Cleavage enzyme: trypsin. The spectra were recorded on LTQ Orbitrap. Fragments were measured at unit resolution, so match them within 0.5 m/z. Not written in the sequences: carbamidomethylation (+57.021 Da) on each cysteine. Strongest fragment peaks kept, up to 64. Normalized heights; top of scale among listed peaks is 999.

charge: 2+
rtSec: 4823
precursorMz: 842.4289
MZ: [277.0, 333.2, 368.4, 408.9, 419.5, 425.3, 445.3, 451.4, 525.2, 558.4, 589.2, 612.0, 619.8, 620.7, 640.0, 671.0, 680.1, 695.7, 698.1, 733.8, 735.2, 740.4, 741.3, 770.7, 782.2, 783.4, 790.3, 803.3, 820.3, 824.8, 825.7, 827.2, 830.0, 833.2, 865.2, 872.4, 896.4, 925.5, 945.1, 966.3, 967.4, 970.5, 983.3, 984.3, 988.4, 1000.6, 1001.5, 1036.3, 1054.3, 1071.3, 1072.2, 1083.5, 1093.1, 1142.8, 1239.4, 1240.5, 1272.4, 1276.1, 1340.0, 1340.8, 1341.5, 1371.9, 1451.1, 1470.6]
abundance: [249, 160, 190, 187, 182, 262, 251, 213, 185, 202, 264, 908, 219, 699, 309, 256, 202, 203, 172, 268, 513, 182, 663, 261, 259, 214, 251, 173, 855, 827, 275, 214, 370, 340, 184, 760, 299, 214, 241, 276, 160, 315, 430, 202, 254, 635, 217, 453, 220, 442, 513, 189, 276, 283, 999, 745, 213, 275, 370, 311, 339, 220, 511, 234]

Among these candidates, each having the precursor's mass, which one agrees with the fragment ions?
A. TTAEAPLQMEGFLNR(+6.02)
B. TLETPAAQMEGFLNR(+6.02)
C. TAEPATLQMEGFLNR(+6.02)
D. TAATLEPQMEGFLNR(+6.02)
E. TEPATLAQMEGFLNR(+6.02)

Selected: B, TLETPAAQMEGFLNR(+6.02). b and y ion matches: 6 for A, 14 for B, 6 for C, 7 for D and 7 for E.

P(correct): 99%
Fragment matches: 277.0: y2-H2O | 445.3: b4 | 612.0: y5 | 620.7: y11 2+ | 671.0: y12 2+ | 735.2: y13 2+ | 741.3: y6 | 833.2: precursor-H2O 2+ | 872.4: y7 | 925.5: b9-H2O | 1000.6: y8 | 1001.5: y8 iso1 | 1054.3: b10-H2O or y9-NH3 | 1071.3: y9 | 1239.4: y11 | 1240.5: y11 iso1 | 1340.8: y12